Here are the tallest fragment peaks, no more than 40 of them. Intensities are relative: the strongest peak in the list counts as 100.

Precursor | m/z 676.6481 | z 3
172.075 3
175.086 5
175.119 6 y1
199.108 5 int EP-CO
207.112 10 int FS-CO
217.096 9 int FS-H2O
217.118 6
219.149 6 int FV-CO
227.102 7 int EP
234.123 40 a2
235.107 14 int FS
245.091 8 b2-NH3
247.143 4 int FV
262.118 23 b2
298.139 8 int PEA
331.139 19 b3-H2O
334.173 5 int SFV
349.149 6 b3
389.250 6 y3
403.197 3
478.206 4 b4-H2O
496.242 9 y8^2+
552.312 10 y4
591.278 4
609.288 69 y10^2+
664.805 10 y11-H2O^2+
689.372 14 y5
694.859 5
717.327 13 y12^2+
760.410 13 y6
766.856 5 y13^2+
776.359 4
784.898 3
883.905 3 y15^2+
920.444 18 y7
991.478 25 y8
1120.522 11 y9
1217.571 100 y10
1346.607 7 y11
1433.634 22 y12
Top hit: NFSFVSEPEAC(cam)AHYTLR
Assignment confidence: near certain
Mods: carbamidomethylation on C11
Monoisotopic mass: 2026.9207 Da
Mass error: +0.9 ppm
Matched intensity: 94%
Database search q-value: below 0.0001
Source protein: Hsp70 protein (SMACR_08182, A0A8S8ZNT1)
Protein positions: 303-319
Organism: Sordaria macrospora
Precursor neutral mass: 2026.922 Da
Order not fixed by the main ion series: N1-F2, T15-L16

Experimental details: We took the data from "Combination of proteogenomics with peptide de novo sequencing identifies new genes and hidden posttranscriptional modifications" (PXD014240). The sample was prepared from Sordaria macrospora. Sample conditions: strain: R19027 (wild type); genotype: wild type; genome: PRJNA391581; material: mycelium; time: 7 days; medium: BMM liquid medium; method: trypsin digestion, pH 8. Protein cleavage by trypsin.